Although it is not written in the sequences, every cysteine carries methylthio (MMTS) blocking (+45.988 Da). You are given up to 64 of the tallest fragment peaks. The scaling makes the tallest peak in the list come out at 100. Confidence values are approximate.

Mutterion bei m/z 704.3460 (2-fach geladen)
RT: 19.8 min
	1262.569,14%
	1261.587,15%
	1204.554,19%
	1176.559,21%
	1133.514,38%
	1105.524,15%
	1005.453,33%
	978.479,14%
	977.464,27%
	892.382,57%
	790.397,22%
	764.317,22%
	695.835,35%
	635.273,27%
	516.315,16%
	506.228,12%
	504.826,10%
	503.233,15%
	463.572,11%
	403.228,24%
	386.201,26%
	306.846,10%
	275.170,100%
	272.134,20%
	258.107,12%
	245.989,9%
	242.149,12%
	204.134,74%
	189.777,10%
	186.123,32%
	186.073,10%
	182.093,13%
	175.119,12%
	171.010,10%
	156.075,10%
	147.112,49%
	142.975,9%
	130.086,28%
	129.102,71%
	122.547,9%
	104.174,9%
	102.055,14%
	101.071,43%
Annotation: y1 +K (147.112), y2 +G (204.134), y3 +A (275.170), y4 +Q (403.228), y5 +L (516.315), b2 +RD (272.134), b5 +FSE (635.273), b6 +E (764.317), b7 +Q (892.382), b8 +L (1005.453), b8^2 (503.233), b9 +Q (1133.514), b10 +A (1204.554), b11 +G (1261.587), y1-H2O (129.102), y1-NH3 (130.086), y2-H2O (186.123), y4-NH3 (386.201), a8 (977.464), a9 (1105.524), a10 (1176.559), precursor-NH3^2 (695.835), internal QL (242.149), internal EQ (258.107), Imm-Q (101.071), Imm-E (102.055)
Possible identities:
1) RDFSEEQLQAGK (very high, 99%)
Modified residues: none
Elemental formula: C59H94N18O22
Monoisotopic mass: 1406.6790 Da
Explained intensity: 81%
Cleavages seen: 8 of 11
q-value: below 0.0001
Organism: Diaphorina citri
Precursor neutral mass: 1406.677 Da

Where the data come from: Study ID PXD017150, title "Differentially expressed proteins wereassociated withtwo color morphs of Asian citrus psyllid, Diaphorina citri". The specimen is from Diaphorina citri. Proteins were subjected to digestion with trypsin. Source instrument: Q Exactive.